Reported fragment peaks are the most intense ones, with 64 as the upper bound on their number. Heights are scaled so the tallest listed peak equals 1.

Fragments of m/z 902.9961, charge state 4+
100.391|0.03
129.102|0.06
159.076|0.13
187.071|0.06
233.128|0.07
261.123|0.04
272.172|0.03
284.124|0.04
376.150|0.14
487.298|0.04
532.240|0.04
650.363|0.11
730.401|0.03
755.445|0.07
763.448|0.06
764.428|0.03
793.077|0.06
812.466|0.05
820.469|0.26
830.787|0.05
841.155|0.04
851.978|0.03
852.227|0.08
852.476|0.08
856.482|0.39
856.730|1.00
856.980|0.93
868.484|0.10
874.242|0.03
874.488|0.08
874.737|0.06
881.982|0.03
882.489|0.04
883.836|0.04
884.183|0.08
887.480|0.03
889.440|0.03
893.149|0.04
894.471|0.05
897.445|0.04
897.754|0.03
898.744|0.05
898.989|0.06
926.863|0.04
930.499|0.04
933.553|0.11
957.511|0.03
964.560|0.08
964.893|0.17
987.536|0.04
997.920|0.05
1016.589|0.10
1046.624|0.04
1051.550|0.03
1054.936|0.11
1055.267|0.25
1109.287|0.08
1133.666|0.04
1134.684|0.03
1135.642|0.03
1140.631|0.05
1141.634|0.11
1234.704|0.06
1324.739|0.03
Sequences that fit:
1) DAPYDGVLEKPLRITGMKDFKTSLLGIYSKPR - 99%
Calculated mass: 3607.9436 Da; Mass error: +3.2 ppm; Intensity explained: 78%; Bond coverage: 17 of 31; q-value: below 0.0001; Protein: beta-galactosidase (Amuc_0824, B2UQC2); Protein positions: 334-365; Order taken from the database: G6-V7, E9-K10, P11-D19, F20-K21, S23-L24, S29-K30, P31-R32
Peak labels: 856.730 y30++++ isotope | 856.980 y30++++ 2nd isotope | 856.482 y30++++ | 820.469 y7 | 1055.267 y28+++ isotope | 964.893 y25+++ isotope | 376.150 internal PYD | 159.076 a2 | 933.553 y8 | 650.363 y5 | 1141.634 y30+++ | 1054.936 y28+++ | 1016.589 y27+++ | 868.484 y15-NH3++ | 1109.287 y29+++ | 964.560 y25+++ | 874.488 y31++++ isotope | 755.445 y13++ | 874.737 y31++++ 2nd isotope | 763.448 y6 | 898.989 p-NH3++++ isotope | 187.071 b2 | 1234.704 y11 | 898.744 p-NH3++++ | 284.124 b3 | 487.298 y4 | 930.499 b25+++ | 841.155 y22+++ | 1133.666 y10 | 926.863 y24+++ | 532.240 internal PYDGV | 272.172 y2 | 874.242 y31++++

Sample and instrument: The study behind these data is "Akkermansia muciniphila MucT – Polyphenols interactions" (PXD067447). The origin of the sample is Akkermansia muciniphila ATCC BAA-835. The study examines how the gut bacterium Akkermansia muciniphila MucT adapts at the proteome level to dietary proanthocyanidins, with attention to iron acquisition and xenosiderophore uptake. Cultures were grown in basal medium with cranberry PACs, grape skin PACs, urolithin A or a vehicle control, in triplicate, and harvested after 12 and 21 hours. Sample conditions: strain: MucT (ATCC BAA-835); material: cells; medium: basal medium; treatment: vehicle control; time: 12 h. Digestion enzyme: trypsin. Which instrument and fragmentation? Orbitrap Exploris 480 and HCD.